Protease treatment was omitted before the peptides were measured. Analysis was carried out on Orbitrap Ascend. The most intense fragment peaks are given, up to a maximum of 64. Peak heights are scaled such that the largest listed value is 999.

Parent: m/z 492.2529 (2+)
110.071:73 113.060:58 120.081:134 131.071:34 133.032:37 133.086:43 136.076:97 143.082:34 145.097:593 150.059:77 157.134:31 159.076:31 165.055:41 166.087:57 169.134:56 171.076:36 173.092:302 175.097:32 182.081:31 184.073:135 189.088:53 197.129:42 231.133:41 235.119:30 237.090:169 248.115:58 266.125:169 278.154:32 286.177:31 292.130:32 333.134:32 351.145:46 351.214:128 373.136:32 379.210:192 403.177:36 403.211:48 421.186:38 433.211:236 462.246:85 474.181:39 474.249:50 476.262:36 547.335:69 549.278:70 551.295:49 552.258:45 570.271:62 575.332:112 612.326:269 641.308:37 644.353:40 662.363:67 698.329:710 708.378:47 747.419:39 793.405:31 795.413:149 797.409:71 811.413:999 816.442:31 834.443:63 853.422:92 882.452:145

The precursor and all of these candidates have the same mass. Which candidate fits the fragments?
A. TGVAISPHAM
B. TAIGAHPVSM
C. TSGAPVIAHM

The peptide is TAIGAHPVSM (B). Tally of matched b and y ions: 4 for A, 13 for B and 5 for C.

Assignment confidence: 99%
What each peak is: 150.059 -> y1, 237.090 -> y2, 433.211 -> y4, 570.271 -> y5, 641.308 -> y6, 698.329 -> y7, 811.413 -> y8, 882.452 -> y9, 173.092 -> b2, 286.177 -> b3, 551.295 -> b6, 747.419 -> b8, 834.443 -> b9, 552.258 -> y5-H2O, 793.405 -> y8-H2O, 816.442 -> b9-H2O, 145.097 -> a2, 169.134 -> internal PV-CO, 197.129 -> internal PV, 235.119 -> internal HP, 266.125 -> internal GAH, 379.210 -> internal IGAH, 110.071 -> imm H